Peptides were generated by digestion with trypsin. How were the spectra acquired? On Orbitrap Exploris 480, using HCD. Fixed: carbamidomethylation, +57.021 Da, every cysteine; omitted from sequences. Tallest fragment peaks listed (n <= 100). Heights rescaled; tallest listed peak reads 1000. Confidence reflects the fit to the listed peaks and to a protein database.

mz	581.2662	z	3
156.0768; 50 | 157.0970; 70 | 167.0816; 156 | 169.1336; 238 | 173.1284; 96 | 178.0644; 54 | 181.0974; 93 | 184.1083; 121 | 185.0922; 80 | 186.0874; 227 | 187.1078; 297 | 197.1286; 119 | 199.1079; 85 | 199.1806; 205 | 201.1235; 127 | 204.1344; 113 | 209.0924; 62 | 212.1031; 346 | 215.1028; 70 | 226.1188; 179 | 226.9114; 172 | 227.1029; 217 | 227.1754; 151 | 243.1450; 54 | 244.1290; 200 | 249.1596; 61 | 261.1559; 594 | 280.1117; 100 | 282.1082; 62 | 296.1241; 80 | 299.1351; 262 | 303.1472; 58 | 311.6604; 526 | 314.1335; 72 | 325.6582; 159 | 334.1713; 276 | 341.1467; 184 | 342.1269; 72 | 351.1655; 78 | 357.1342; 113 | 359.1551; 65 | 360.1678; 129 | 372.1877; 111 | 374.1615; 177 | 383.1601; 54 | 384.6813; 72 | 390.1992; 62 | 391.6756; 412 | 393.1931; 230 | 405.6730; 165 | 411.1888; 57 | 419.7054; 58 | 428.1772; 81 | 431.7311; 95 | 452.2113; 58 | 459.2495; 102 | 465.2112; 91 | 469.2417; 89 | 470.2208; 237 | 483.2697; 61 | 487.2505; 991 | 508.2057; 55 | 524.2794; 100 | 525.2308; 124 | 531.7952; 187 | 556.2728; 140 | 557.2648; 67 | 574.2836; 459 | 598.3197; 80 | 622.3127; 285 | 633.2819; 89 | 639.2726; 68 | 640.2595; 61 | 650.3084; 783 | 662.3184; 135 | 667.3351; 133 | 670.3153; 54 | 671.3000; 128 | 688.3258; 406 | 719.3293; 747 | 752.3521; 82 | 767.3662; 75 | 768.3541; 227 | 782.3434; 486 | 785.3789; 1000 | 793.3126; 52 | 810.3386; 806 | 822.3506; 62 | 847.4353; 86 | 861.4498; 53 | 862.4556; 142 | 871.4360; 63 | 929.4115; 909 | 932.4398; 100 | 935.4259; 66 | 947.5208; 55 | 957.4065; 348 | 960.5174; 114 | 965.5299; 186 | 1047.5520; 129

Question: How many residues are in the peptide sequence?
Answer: Number of residues: 14.

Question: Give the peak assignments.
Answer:
261.16,y2
390.20,y3
574.28,y5
688.33,y6
785.38,y7
393.19,y7^2
932.44,y8
374.16,b3
244.13,b4^2
650.31,b5
325.66,b5^2
810.34,b6
405.67,b6^2
957.41,b7
243.15,y2-H2O
372.19,y3-H2O
469.24,y4-H2O
556.27,y5-H2O
670.32,y6-H2O
671.30,y6-NH3
767.37,y7-H2O
768.35,y7-NH3
384.68,y7-NH3^2
357.13,b3-NH3
470.22,b4-NH3
633.28,b5-NH3
793.31,b6-NH3
622.31,a5
782.34,a6
929.41,a7
157.10,int. SP-CO
167.08,int. SP-H2O
184.11,int. PN-CO
185.09,int. SP
199.11,int. PE-CO
209.09,int. PE-H2O
212.10,int. PN
227.10,int. PE
296.12,int. SPE-H2O
299.14,int. PNS
314.13,int. SPE
341.15,int. PEN
428.18,int. NSPE
525.23,int. PNSPE
639.27,int. PNSPEN

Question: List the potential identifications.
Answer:
* CGRLYCFPNSPENK, probability 99%

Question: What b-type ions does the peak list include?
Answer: b3, b4, b5, b6 and b7.

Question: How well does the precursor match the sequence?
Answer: With a calculated m/z of 581.2643, the error comes to +3.2 ppm.